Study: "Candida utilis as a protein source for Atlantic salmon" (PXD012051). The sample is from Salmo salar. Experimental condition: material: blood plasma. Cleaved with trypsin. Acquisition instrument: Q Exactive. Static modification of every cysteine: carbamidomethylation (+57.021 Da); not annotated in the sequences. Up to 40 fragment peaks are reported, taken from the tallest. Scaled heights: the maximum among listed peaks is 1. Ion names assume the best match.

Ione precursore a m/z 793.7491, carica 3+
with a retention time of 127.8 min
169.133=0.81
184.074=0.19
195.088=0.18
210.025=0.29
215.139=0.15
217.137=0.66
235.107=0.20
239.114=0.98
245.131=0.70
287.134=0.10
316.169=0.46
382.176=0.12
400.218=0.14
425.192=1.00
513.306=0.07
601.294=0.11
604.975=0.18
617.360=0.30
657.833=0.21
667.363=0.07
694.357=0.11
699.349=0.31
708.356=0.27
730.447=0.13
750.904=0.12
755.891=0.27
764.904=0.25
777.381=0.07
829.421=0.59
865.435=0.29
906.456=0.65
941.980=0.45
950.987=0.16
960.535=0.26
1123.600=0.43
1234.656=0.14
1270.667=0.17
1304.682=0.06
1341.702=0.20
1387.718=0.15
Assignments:
* 239.114 = b2
* 425.192 = b3
* 708.356 = b6
* 601.294 = b10++
* 657.833 = b11++
* 764.904 = b13++
* 829.421 = b14++
* 950.987 = b17++
* 699.349 = b12-H2O++
* 755.891 = b13-H2O++
* 906.456 = b16-H2O++
* 941.980 = b17-H2O++
* 215.139 = int. LT
* 235.107 = int. AY
Likeliest peptide: THWPVSENHLLTLEATAYALL, highly likely
Modifications: none | Monoisotopic mass: 2378.2270 Da | Explained intensity: 47% | Bonds covered: 8 of 20 | Organism: Salmo salar | Neutral mass: 2378.225 Da | Residues whose order the peaks leave open: T1-H2, P4-S6, E7-L10, T12-L13, A15-A17, Y18-L21